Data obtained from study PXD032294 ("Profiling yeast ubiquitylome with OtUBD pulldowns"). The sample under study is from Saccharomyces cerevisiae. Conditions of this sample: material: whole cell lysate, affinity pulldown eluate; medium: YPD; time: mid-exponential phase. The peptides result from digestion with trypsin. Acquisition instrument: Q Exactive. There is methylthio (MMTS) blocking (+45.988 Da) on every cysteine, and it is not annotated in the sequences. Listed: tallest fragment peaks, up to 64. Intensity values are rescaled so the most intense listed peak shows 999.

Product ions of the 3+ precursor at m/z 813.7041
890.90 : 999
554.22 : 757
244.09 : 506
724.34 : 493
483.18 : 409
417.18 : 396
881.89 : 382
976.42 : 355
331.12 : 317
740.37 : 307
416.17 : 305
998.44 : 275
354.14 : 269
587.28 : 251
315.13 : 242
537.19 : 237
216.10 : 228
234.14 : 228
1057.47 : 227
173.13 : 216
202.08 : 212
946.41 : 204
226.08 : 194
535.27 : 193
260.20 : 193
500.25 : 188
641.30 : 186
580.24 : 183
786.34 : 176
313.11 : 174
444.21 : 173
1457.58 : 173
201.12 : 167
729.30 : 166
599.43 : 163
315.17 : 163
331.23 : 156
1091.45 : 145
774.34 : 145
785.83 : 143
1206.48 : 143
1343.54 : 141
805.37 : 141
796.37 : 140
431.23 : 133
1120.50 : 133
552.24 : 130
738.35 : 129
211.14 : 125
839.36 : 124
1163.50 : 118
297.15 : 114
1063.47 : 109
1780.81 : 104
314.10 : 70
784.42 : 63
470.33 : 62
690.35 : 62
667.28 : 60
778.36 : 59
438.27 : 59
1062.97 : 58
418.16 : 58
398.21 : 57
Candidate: LSNESQPLLNHDDHDHSHESK, confident, 99%
Modified residues: none | Precursor error: +2.4 ppm | Share of listed intensity explained: 60% | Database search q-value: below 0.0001 | Organism: Saccharomyces cerevisiae | Order taken from the database: S5-Q6, P7-L8, H18-E19, S20-K21
Annotation:
890.90 : 999 [y15^2]
554.22 : 757 [unassigned]
244.09 : 506 [NE internal]
724.34 : 493 [y6]
483.18 : 409 [unassigned]
417.18 : 396 [unassigned]
881.89 : 382 [y15-H2O^2]
976.42 : 355 [y8]
331.12 : 317 [SNE internal]
740.37 : 307 [unassigned]
416.17 : 305 [unassigned]
998.44 : 275 [y17^2]
354.14 : 269 [SHE internal]
587.28 : 251 [y5]
315.13 : 242 [unassigned]
537.19 : 237 [unassigned]
216.10 : 228 [SQ internal]
234.14 : 228 [y2]
1057.47 : 227 [unassigned]
173.13 : 216 [a2]
202.08 : 212 [SN internal]
946.41 : 204 [y16-NH3^2]
226.08 : 194 [NE-H2O internal]
535.27 : 193 [unassigned]
260.20 : 193 [unassigned]
500.25 : 188 [y4]
641.30 : 186 [unassigned]
580.24 : 183 [unassigned]
786.34 : 176 [y13^2 isotope]
313.11 : 174 [SNE-H2O internal]
444.21 : 173 [b4]
1457.58 : 173 [y12]
201.12 : 167 [b2]
729.30 : 166 [y12^2]
599.43 : 163 [unassigned]
315.17 : 163 [b3]
331.23 : 156 [unassigned]
1091.45 : 145 [y9]
774.34 : 145 [unassigned]
785.83 : 143 [y13^2]
1206.48 : 143 [y10]
1343.54 : 141 [y11]
805.37 : 141 [unassigned]
796.37 : 140 [unassigned]
431.23 : 133 [unassigned]
1120.50 : 133 [unassigned]
552.24 : 130 [unassigned]
738.35 : 129 [unassigned]
211.14 : 125 [PL internal]
839.36 : 124 [y7]
1163.50 : 118 [y20^2]
297.15 : 114 [b3-H2O]
1063.47 : 109 [y18^2 isotope]
1780.81 : 104 [y15]
314.10 : 70 [unassigned]
784.42 : 63 [unassigned]
470.33 : 62 [unassigned]
690.35 : 62 [PLLNHD internal]
667.28 : 60 [unassigned]
778.36 : 59 [unassigned]
438.27 : 59 [PLLN internal]
1062.97 : 58 [y18^2]
418.16 : 58 [unassigned]
398.21 : 57 [unassigned]